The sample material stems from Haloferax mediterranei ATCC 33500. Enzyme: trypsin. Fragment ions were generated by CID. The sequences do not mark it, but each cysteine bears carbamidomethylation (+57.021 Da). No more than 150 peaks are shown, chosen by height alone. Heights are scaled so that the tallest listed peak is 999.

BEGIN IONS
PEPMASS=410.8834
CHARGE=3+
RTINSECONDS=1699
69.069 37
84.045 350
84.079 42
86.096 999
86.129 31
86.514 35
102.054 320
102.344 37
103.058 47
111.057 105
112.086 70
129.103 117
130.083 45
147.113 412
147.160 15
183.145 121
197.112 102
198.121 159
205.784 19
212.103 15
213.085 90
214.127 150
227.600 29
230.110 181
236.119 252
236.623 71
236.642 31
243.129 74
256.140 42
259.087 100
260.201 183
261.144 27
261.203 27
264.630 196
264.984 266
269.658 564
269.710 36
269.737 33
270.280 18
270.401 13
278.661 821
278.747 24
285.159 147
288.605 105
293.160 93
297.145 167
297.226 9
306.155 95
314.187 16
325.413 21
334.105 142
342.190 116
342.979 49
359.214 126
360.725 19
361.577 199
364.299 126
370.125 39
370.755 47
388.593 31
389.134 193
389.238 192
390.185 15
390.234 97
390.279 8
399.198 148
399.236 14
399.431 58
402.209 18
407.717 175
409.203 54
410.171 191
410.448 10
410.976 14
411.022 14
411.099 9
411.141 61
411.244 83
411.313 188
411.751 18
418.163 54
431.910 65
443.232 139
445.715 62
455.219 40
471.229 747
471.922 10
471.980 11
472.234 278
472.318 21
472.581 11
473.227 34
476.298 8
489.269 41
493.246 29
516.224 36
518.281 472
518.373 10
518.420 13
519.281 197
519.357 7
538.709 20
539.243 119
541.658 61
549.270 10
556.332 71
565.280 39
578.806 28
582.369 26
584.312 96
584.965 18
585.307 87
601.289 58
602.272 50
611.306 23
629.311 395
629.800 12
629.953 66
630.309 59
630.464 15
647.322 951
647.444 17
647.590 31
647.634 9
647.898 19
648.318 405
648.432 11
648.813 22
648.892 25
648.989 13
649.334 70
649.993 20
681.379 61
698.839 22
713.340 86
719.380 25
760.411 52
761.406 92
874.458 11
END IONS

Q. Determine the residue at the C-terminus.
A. Lysine (K).

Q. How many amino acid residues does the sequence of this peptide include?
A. 10 residues.

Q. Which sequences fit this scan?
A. GRQEIEEELK
How sure: high, 99%

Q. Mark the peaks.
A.
84.045 → imm(E-H2O)
86.096 → imm(L/I)
102.054 → imm(E)
103.058 → imm(E) M+1
112.086 → imm(R-NH3)
129.103 → y1-H2O
147.113 → y1
214.127 → b2
236.119 → b4 2+
236.623 → b4 2+ M+1
260.201 → y2
261.203 → y2 M+1
314.187 → a3
342.190 → b3
389.238 → y3
443.232 → a4
471.229 → b4
472.234 → b4 M+1
518.281 → y4
519.281 → y4 M+1
578.806 → y9-NH3 2+
584.312 → b5
629.311 → y5-H2O
630.309 → y5-H2O M+1
647.322 → y5
760.411 → y6